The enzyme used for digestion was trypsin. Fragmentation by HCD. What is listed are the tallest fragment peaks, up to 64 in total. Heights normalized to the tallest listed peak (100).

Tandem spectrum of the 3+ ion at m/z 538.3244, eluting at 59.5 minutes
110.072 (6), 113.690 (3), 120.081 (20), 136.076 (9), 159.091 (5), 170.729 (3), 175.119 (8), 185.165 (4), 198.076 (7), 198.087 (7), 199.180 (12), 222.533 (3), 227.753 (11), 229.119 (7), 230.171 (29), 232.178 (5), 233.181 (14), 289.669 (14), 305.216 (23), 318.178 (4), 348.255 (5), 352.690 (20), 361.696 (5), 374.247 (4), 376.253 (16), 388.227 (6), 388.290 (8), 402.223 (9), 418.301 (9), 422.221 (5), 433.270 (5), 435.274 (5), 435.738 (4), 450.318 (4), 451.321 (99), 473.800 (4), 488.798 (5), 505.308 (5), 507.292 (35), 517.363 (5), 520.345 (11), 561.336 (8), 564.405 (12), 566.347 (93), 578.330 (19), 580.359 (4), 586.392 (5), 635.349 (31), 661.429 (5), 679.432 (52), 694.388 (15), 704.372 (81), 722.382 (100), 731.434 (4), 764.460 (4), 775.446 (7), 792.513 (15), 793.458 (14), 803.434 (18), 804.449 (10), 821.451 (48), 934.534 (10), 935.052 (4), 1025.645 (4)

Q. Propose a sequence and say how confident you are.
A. (tmtpro)-AMAGSVLLDK(tmtpro) (high)

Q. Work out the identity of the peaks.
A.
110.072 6 ?
113.690 3 ?
120.081 20 ?
136.076 9 ?
159.091 5 ?
170.729 3 ?
175.119 8 ?
185.165 4 ?
198.076 7 ?
198.087 7 ?
199.180 12 ?
222.533 3 ?
227.753 11 ?
229.119 7 int. LD
230.171 29 ?
232.178 5 ?
233.181 14 ?
289.669 14 ?
305.216 23 tag ion
318.178 4 ?
348.255 5 a(1)
352.690 20 ?
361.696 5 ?
374.247 4 ?
376.253 16 b(1)
388.227 6 ?
388.290 8 ?
402.223 9 ?
418.301 9 ?
422.221 5 ?
433.270 5 ?
435.274 5 ?
435.738 4 ?
450.318 4 ?
451.321 99 y(1)
473.800 4 ?
488.798 5 ?
505.308 5 ?
507.292 35 b(2)
517.363 5 ?
520.345 11 ?
561.336 8 ?
564.405 12 ?
566.347 93 y(2)
578.330 19 b(3)
580.359 4 ?
586.392 5 ?
635.349 31 b(4)
661.429 5 ?
679.432 52 y(3)
694.388 15 a(5)
704.372 81 b(5)-H2O
722.382 100 b(5)
731.434 4 ?
764.460 4 ?
775.446 7 ?
792.513 15 y(4)
793.458 14 a(6)
803.434 18 b(6)-H2O
804.449 10 ?
821.451 48 b(6)
934.534 10 b(7)
935.052 4 ?
1025.645 4 ?

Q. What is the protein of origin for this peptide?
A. Cytoplasmic FMR1-interacting protein 2 (CYFIP2, Q96F07), residues 740 to 749.

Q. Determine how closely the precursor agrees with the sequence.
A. Using the theoretical m/z of 538.3244, one obtains an error of -0.1 ppm.